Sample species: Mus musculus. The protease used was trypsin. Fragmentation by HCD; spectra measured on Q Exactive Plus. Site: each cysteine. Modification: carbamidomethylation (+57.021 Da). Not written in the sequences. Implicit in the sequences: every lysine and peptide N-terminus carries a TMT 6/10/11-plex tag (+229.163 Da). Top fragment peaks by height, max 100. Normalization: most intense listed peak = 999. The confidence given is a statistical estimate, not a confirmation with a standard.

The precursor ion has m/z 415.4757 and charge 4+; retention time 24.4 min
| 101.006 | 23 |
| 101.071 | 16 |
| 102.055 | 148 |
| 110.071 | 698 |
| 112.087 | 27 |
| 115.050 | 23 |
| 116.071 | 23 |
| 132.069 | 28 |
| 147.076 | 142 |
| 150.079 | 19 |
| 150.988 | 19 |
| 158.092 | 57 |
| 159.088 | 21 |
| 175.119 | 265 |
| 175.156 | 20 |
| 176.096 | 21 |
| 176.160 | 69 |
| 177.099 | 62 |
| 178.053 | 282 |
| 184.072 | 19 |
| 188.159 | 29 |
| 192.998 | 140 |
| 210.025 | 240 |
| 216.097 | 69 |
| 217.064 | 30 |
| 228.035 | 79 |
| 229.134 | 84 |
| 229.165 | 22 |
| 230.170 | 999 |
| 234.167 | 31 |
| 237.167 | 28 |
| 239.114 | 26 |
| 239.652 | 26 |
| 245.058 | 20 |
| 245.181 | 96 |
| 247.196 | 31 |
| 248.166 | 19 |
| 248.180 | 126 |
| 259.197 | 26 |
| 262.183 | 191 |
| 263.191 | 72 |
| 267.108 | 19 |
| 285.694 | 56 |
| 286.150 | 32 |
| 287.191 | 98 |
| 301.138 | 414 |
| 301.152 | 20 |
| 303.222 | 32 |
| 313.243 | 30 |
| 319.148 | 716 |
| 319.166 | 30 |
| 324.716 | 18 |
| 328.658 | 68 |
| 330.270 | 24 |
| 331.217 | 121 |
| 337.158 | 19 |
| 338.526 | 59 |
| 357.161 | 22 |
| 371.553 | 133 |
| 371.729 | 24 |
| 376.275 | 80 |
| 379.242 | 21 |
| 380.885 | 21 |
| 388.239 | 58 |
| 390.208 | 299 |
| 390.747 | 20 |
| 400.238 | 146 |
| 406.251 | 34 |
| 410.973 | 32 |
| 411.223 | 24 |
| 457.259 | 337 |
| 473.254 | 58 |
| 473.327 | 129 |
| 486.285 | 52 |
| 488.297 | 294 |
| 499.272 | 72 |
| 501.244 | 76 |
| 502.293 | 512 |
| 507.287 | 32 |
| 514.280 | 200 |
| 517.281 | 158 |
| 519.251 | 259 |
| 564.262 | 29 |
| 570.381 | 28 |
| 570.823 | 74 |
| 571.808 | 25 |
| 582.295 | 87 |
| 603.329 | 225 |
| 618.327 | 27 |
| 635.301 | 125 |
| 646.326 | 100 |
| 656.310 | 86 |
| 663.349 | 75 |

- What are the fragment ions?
  101.071 is Imm-Q; 102.055 is Imm-E; 110.071 is Imm-H; 112.087 is Imm-R-NH3; 158.092 is y1-NH3+; 175.119 is y1+; 230.170 is whole tag; 259.197 is a1+; 286.150 is y2-NH3+; 287.191 is b1+; 328.658 is y5++; 338.526 is y6+++; 380.885 is b6+++; 388.239 is a2+; 390.208 is y3+; 410.973 is parent-H2O++++; 411.223 is parent-NH3++++; 499.272 is b3-H2O+; 501.244 is y4-H2O+; 502.293 is b5++; 507.287 is y6++; 517.281 is b3+; 519.251 is y4+; 570.823 is b6++; 571.808 is y7++; 618.327 is a4+; 646.326 is b4+; 656.310 is y5+

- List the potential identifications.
  GETEKHESQR, probability 0.98

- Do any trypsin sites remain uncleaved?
  The enzyme failed to cut after K5, giving a count of 1.

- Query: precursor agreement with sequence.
  The theoretical value, m/z 415.4770, yields a relative error of -3.2 ppm.

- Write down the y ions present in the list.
  y1, y3, y4, y5, y6 and y7.